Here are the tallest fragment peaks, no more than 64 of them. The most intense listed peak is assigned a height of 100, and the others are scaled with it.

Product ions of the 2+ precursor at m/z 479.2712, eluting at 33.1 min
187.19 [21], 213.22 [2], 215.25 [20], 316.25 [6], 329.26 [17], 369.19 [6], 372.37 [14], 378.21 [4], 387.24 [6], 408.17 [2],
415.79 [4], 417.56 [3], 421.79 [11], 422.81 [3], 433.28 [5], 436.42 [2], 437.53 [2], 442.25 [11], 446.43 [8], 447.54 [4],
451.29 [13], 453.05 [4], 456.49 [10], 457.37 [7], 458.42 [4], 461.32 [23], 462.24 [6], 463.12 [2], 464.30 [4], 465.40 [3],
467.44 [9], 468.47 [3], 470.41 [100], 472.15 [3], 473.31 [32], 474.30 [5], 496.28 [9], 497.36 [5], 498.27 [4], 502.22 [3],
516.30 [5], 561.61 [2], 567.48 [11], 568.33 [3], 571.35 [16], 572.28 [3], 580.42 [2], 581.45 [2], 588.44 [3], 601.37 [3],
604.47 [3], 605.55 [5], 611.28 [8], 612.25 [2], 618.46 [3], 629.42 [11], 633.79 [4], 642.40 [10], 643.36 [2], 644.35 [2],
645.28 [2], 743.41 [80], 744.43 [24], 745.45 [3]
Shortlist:
  TITAEIPGR, probability 99%
Modified residues: none
Theoretical neutral mass: 956.5291 Da
Precursor mass error: -1.3 ppm
Intensity explained: 58%
Bonds covered: 5 of 8
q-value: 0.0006
Taxon: Mus musculus
Residues the ladder does not order: T1-I2, P7-R9
Ions assigned: 470.41 prec-18^2 | 743.41 y7 | 744.43 y7 M+1 | 187.19 a2 | 215.25 b2 | 329.26 y3 | 571.35 y5 | 372.37 y7^2 | 442.25 y4 | 629.42 b6 | 642.40 y6 | 369.19 b4-18 | 316.25 b3 | 387.24 b4 | 516.30 b5 | 572.28 y5 M+1 | 643.36 y6 M+1

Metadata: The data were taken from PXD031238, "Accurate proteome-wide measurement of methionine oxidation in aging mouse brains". Species sampled: Mus musculus. Sample details: strain: C57BL/6; material: brain cortex. Protease for the digest: trypsin. Precursors were fragmented using CID; instrument: Orbitrap Fusion Lumos. MS2 resolution: low (0.5 m/z tolerance).